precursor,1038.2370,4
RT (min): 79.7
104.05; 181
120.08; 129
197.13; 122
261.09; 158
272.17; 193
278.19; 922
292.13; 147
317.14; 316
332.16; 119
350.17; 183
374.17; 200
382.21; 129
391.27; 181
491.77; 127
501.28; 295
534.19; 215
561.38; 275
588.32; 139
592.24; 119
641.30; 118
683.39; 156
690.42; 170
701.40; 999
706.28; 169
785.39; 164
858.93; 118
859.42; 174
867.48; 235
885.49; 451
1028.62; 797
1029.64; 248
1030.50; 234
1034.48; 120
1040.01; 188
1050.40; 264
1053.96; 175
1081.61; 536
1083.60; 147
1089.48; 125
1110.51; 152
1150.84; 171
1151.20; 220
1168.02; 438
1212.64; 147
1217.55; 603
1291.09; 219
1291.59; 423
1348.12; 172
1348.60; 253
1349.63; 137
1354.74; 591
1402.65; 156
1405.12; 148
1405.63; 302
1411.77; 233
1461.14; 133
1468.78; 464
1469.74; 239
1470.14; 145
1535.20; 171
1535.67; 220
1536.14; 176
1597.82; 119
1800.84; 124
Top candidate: KAMGISIPSPVMENNFVDLTEDTEEPKKTDVAEC(+57.02)GPGGS
Match probability: 0.90
Monoisotopic mass: 4148.9228 Da
Precursor mass error: -0.9 ppm
Share of listed intensity explained: 48%
Neutral mass: 4148.919 Da
Assigned peaks: 104.05 -> imm M | 120.08 -> imm F | 197.13 -> PV internal | 261.09 -> ME internal | 317.14 -> y4 | 374.17 -> y5 | 491.77 -> b10^2 | 501.28 -> b5 | 534.19 -> y6 | 588.32 -> b6 | 641.30 -> PSPVME internal | 683.39 -> b7-H2O | 701.40 -> b7 | 785.39 -> b15^2 | 858.93 -> b16^2 | 859.42 -> b16^2+i | 867.48 -> b9-H2O | 885.49 -> b9 | 1053.96 -> y20^2 | 1081.61 -> b11 | 1110.51 -> y21^2 | 1168.02 -> y22^2 | 1212.64 -> b12 | 1217.55 -> y23^2 | 1291.09 -> y24^2 | 1291.59 -> y24^2+i | 1348.12 -> y25^2 | 1402.65 -> y14 | 1405.12 -> y26^2 | 1461.14 -> y27-NH3^2

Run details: Taxonomy: Homo sapiens. Experimental condition: extract: whole proteome; method: triplex SILAC (light/medium/heavy), basic reversed-phase fractionation, Q Exactive; silac mix: light lenalidomide 1 uM, medium lenalidomide 10 uM, heavy DMSO; fraction: 08. Peptide fragmentation: HCD.